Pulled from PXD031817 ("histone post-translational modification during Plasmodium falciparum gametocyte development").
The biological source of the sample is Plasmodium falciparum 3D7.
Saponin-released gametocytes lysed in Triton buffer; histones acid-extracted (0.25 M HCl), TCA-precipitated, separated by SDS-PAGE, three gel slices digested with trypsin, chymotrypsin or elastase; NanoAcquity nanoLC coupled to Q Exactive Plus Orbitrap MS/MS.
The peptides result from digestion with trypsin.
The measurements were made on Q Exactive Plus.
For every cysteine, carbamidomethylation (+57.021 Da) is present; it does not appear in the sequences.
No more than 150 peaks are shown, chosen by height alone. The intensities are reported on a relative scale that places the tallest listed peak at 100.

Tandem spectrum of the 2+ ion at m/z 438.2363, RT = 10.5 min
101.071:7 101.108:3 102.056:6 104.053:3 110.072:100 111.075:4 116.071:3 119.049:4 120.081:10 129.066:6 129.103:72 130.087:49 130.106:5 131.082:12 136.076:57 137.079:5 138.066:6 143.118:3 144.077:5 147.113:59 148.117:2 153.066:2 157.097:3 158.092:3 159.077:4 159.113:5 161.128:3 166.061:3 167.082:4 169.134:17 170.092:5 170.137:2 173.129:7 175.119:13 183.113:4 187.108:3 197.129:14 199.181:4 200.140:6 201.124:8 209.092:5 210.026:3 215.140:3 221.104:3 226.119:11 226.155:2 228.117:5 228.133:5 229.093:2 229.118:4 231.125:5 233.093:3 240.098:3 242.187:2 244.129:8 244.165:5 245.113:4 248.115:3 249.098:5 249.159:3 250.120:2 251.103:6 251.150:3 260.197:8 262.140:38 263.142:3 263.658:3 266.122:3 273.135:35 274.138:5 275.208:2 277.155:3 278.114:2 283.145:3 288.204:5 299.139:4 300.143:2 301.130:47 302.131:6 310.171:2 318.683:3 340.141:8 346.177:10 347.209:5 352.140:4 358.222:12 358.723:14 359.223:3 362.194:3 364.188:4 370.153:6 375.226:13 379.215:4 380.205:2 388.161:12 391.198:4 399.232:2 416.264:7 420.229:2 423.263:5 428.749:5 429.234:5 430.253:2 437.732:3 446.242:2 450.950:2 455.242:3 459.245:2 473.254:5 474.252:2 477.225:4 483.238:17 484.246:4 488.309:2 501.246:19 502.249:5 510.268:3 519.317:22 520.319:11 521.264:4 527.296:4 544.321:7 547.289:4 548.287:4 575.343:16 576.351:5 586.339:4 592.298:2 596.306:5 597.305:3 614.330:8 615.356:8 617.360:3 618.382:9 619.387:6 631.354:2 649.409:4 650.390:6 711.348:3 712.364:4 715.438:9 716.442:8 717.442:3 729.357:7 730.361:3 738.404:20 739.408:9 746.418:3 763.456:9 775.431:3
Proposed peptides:
1. HYSIIDK	almost certain, 99%
Mods: none
Elemental formula: C40H62N10O12
Bonds covered: 6 of 6
Measured neutral mass: 874.458 Da
Assigned peaks: 101.108 is Imm-K, 110.072 is Imm-H, 111.075 is Imm-H 13C, 129.103 is y1-H2O, 130.087 is y1-NH3, 130.106 is y1-H2O 13C, 136.076 is Imm-Y, 137.079 is Imm-Y 13C, 147.113 is y1, 148.117 is y1 13C, 173.129 is int. SI-CO, 183.113 is int. SI-H2O, 201.124 is int. SI, 229.118 is int. ID, 233.093 is int. YS-H2O, 244.129 is y2-H2O, 245.113 is y2-NH3, 251.103 is int. YS, 262.140 is y2, 263.142 is y2 13C, 273.135 is a2, 274.138 is a2 13C, 301.130 is b2, 302.131 is b2 13C, 346.177 is int. YSI-H2O, 364.188 is int. YSI, 370.153 is b3-H2O, 375.226 is y3, 388.161 is b3, 429.234 is precursor-H2O 2+, 473.254 is a4, 483.238 is b4-H2O, 488.309 is y4, 501.246 is b4, 502.249 is b4 13C, 575.343 is y5, 576.351 is y5 13C, 586.339 is a5, 614.330 is b5, 711.348 is b6-H2O, 729.357 is b6, 730.361 is b6 13C, 738.404 is y6, 739.408 is y6 13C